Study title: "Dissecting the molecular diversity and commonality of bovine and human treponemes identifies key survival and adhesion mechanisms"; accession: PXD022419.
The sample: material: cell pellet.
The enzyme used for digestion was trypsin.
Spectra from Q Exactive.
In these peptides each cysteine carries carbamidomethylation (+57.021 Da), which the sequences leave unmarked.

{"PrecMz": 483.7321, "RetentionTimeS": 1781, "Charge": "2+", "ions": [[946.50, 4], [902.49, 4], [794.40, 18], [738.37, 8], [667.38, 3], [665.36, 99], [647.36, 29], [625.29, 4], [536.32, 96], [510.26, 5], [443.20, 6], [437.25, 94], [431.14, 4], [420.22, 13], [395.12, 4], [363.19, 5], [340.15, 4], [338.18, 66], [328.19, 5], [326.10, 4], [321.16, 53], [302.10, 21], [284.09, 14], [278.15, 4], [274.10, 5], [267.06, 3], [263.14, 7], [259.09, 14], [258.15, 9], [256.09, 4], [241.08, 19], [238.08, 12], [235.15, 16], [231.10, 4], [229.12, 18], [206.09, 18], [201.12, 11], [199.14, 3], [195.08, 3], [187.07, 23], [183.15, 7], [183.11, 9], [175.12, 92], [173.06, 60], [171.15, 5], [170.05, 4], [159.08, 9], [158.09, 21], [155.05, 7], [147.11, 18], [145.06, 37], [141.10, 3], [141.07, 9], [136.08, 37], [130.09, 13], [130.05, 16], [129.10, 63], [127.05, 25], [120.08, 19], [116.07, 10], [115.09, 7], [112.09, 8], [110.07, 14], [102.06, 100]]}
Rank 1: DGEEVVYR
Estimated confidence: 99%
Formula: C41H63N11O16
Theoretical neutral mass: 965.4454 Da
Explained intensity: 76%
Bond coverage: 6 of 7
Observed mass: 965.450 Da
Stretches of unproven order: D1-G2
Assigned peaks:
* 102.06 = E immonium
* 112.09 = R-NH3 immonium
* 136.08 = Y immonium
* 145.06 = a2
* 155.05 = b2-H2O
* 158.09 = y1-NH3
* 159.08 = int. GE-CO
* 171.15 = int. VV-CO
* 173.06 = b2
* 175.12 = y1
* 187.07 = int. GE
* 199.14 = int. VV
* 201.12 = int. EV-CO
* 229.12 = int. EV
* 231.10 = int. EE-CO
* 235.15 = int. VY-CO
* 241.08 = int. EE-H2O
* 259.09 = int. EE
* 263.14 = int. VY
* 274.10 = a3
* 284.09 = b3-H2O
* 302.10 = b3
* 321.16 = y2-NH3
* 328.19 = int. EVV
* 338.18 = y2
* 420.22 = y3-NH3
* 431.14 = b4
* 437.25 = y3
* 536.32 = y4
* 647.36 = y5-H2O
* 665.36 = y5
* 794.40 = y6
Likely interfering peptide: KVLDFSEK (2+, m/z 483.27): y1 147.11, y3 363.19, y4 510.26, y5 625.29, y6 738.37